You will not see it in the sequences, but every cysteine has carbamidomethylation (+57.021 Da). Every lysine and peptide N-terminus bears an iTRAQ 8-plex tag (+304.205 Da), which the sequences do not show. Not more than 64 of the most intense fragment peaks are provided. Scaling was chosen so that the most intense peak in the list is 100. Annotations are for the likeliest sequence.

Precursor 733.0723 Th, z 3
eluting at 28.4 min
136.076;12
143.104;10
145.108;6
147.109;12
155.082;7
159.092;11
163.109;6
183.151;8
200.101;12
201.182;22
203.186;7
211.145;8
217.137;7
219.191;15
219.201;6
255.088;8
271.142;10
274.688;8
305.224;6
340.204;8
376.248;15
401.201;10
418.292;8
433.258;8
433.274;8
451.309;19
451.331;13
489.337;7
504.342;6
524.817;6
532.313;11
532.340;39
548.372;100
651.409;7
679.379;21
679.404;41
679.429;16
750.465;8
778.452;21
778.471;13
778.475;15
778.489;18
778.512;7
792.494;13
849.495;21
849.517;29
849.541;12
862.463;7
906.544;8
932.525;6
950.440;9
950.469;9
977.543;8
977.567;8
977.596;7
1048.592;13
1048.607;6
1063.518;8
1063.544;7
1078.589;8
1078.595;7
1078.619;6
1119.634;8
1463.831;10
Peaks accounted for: 548.372 y2 +PK, 274.688 y2^2+, 792.494 y4 +PF, 906.544 y6 +GG, 1078.589 y8 +GN(deam), 376.248 b1 +A, 433.274 b2 +G, 532.340 b3 +V, 679.404 b4 +F, 778.475 b5 +V, 849.517 b6 +A, 977.567 b7 +Q, 1048.607 b8 +A, 1119.634 b9 +A, 504.342 a3, 651.409 a4, 200.101 AAG internal, 271.142 AQA internal
Peptide: AGVFVAQAAGN(deam)GGPFPK
Probability correct: 0.85
PTMs: deamidation on N11; Elemental formula: C87[13C]14H157N25[15N]2O27; Explained intensity: 42%; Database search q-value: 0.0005; Observed mass: 2196.195 Da; Residues whose order the peaks leave open: G10-N11, P14-F15, P16-K17

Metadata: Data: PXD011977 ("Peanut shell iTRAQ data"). The sample was prepared from Arachis hypogaea. Digestion: trypsin. Mass spectrometer used: TripleTOF 5600.